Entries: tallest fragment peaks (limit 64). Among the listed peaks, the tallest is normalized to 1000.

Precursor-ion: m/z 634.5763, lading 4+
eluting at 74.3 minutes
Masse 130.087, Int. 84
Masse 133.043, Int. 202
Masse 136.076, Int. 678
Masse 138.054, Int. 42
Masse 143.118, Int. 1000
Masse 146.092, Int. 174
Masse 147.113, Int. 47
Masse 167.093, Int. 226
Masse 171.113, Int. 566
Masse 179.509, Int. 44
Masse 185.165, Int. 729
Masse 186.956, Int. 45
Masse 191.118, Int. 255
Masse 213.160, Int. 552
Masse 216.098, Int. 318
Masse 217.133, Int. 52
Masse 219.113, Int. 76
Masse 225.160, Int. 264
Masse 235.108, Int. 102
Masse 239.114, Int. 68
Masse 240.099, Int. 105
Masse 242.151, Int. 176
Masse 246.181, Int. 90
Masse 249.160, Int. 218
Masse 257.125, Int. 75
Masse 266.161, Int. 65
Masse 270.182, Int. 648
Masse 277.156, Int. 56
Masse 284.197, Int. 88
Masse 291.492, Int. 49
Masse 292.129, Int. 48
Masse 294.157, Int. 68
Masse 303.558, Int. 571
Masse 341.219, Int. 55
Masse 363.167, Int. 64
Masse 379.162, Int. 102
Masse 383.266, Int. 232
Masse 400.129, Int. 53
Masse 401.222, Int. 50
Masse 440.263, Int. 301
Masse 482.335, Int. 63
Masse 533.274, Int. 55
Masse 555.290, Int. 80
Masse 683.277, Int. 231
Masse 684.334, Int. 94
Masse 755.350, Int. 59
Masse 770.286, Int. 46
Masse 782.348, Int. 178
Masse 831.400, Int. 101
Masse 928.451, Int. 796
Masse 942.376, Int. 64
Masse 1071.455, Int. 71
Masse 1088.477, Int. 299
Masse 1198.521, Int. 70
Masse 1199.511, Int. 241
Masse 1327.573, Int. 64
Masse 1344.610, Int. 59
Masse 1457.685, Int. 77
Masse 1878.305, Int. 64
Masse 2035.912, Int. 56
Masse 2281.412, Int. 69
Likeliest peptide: GLVLVAFSQYLQQC(cam)PFEDH(cam)VK, probability 75%
Observed mass: 2534.276 Da
Fragment matches:
Masse 130.087, Int. 84 "y_1-NH3"
Masse 133.043, Int. 202 "C(cam) immonium"
Masse 136.076, Int. 678 "Y immonium"
Masse 138.054, Int. 42 "unassigned"
Masse 143.118, Int. 1000 "a_2"
Masse 146.092, Int. 174 "unassigned"
Masse 147.113, Int. 47 "y_1"
Masse 167.093, Int. 226 "unassigned"
Masse 171.113, Int. 566 "b_2"
Masse 179.509, Int. 44 "unassigned"
Masse 185.165, Int. 729 "internal-LV-CO"
Masse 186.956, Int. 45 "unassigned"
Masse 191.118, Int. 255 "internal-AF-CO"
Masse 213.160, Int. 552 "internal-LV"
Masse 216.098, Int. 318 "internal-SQ"
Masse 217.133, Int. 52 "unassigned"
Masse 219.113, Int. 76 "internal-AF"
Masse 225.160, Int. 264 "unassigned"
Masse 235.108, Int. 102 "internal-FS"
Masse 239.114, Int. 68 "unassigned"
Masse 240.099, Int. 105 "unassigned"
Masse 242.151, Int. 176 "internal-LQ"
Masse 246.181, Int. 90 "y_2"
Masse 249.160, Int. 218 "internal-YL-CO"
Masse 257.125, Int. 75 "internal-QQ"
Masse 266.161, Int. 65 "internal-H(cam)V-CO"
Masse 270.182, Int. 648 "b_3"
Masse 277.156, Int. 56 "internal-YL"
Masse 284.197, Int. 88 "internal-LVA"
Masse 291.492, Int. 49 "unassigned"
Masse 292.129, Int. 48 "internal-QY"
Masse 294.157, Int. 68 "internal-H(cam)V"
Masse 303.558, Int. 571 "unassigned"
Masse 341.219, Int. 55 "unassigned"
Masse 363.167, Int. 64 "internal-FSQ"
Masse 379.162, Int. 102 "internal-SQY"
Masse 383.266, Int. 232 "b_4"
Masse 400.129, Int. 53 "unassigned"
Masse 401.222, Int. 50 "unassigned"
Masse 440.263, Int. 301 "y_3"
Masse 482.335, Int. 63 "b_5"
Masse 533.274, Int. 55 "internal-QYLQ"
Masse 555.290, Int. 80 "y_4"
Masse 683.277, Int. 231 "internal-PFEDH(cam)"
Masse 684.334, Int. 94 "y_5"
Masse 755.350, Int. 59 "unassigned"
Masse 770.286, Int. 46 "unassigned"
Masse 782.348, Int. 178 "internal-PFEDH(cam)V"
Masse 831.400, Int. 101 "y_6"
Masse 928.451, Int. 796 "y_7"
Masse 942.376, Int. 64 "unassigned"
Masse 1071.455, Int. 71 "y_8-NH3"
Masse 1088.477, Int. 299 "y_8"
Masse 1198.521, Int. 70 "unassigned"
Masse 1199.511, Int. 241 "y_9-NH3"
Masse 1327.573, Int. 64 "y_10-NH3"
Masse 1344.610, Int. 59 "y_10"
Masse 1457.685, Int. 77 "y_11"
Masse 1878.305, Int. 64 "unassigned"
Masse 2035.912, Int. 56 "unassigned"
Masse 2281.412, Int. 69 "unassigned"

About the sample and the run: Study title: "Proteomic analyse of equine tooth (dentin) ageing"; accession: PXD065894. The biological source of the sample is Equus caballus. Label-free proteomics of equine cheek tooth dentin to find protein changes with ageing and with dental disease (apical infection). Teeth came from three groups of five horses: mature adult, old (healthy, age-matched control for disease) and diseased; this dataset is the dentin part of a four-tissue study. Sample conditions: material: dentin. Enzyme: trypsin. Measured on Q Exactive HF.